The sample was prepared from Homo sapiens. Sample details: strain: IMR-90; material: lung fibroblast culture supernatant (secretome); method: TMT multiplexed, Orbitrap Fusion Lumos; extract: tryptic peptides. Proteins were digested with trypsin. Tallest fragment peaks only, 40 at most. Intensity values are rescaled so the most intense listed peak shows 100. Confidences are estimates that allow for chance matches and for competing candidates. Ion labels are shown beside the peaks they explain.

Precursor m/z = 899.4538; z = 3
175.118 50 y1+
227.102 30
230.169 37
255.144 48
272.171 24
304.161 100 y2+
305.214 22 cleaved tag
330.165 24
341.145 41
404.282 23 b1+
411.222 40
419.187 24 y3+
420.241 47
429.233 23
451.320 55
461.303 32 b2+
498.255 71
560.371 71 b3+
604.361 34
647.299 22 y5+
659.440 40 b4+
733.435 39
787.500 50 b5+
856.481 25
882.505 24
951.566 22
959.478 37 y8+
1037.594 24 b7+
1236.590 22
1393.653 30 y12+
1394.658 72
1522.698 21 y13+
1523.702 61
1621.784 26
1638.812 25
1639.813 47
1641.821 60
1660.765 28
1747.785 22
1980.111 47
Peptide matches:
- [+304.2071]-VGVVQYSHEGTFEAIQLDDER [99%]
Formula: C112[13C]7H183N29[15N]2O40
Intensity explained: 35%
Cleavages seen: 13 of 20
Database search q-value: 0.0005
From protein: Collagen alpha-2(VI) chain (COL6A2, P12110)
Residues: 660-680
Species: Homo sapiens